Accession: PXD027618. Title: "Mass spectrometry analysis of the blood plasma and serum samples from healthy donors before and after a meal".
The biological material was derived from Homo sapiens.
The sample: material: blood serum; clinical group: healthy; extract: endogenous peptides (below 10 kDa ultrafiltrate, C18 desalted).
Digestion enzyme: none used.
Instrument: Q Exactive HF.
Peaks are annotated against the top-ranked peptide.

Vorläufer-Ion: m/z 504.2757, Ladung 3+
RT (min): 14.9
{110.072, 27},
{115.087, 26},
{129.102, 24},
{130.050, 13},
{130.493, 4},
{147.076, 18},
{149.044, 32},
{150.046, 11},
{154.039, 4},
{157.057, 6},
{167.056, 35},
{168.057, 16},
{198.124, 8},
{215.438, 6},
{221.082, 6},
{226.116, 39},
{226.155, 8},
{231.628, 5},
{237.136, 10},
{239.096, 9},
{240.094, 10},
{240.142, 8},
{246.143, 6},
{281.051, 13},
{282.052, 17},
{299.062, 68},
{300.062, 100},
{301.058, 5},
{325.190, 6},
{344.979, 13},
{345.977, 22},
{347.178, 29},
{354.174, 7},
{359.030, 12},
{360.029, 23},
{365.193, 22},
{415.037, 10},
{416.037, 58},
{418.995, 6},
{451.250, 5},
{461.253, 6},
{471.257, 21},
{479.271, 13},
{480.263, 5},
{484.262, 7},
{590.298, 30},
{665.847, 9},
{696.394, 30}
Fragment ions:
mz,ion
110.072,immonium H
130.050,y1-NH3
147.076,y1
231.628,b4^2+
237.136,b2
246.143,y2
325.190,internal VQP
347.178,b3-H2O
354.174,internal QPQ
365.193,b3
461.253,y8^2+
471.257,y4
590.298,b5
696.394,y6
Best match: HVQPQPQPKPQVQ - 0.99
Elemental formula: C67H107N21O19
Calculated monoisotopic mass: 1509.8052 Da
Precursor mass error: +0.0 ppm
Bonds covered: 8 of 12
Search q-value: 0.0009
From protein: Zyxin (ZYX, Q15942)
Position in protein: 223-235
Organism: Homo sapiens